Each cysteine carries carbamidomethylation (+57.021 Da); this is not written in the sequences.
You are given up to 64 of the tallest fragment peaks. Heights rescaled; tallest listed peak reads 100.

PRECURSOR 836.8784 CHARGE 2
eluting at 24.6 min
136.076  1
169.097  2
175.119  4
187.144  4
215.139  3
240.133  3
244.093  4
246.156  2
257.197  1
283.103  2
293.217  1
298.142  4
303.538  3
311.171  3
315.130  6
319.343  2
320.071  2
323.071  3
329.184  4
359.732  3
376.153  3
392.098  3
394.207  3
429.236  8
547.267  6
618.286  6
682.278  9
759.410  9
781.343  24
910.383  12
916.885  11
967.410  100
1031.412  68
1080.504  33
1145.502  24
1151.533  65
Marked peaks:
175.119,y1 +R
682.278,y6
1031.412,y9 +GEY
215.139,b2 +TL
329.184,b3 +N
618.286,y6-64
781.343,y7-64
967.410,y9-64
1151.533,y11-64
311.171,b3-18
187.144,a2
315.130,int NEA
136.076,immonium Y
Plausible peptides: {"TLNEAIGEYSSDAM[Oxidation]R": "probable"}
Formula: C68H109N19O28S
Calculated monoisotopic mass: 1671.7410 Da
Precursor error: +0.7 ppm
Explained intensity: 67%
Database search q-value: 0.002
Protein: Leucine--tRNA ligase (CHLRE_06g293582v5, A0A2K3DQF5)
Position in protein: 116-130
Residues whose order the peaks leave open: T1-L2, E4-I6, G7-Y9, S10-M14

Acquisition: The biological source of the sample is Chlamydomonas reinhardtii. Sample conditions: material: cells, membrane-enriched pellet; treatment: control (UV-B blocked); time: 16 h; medium: High Salt Medium. The proteins were cleaved with trypsin. Mass spectrometer: Q Exactive HF.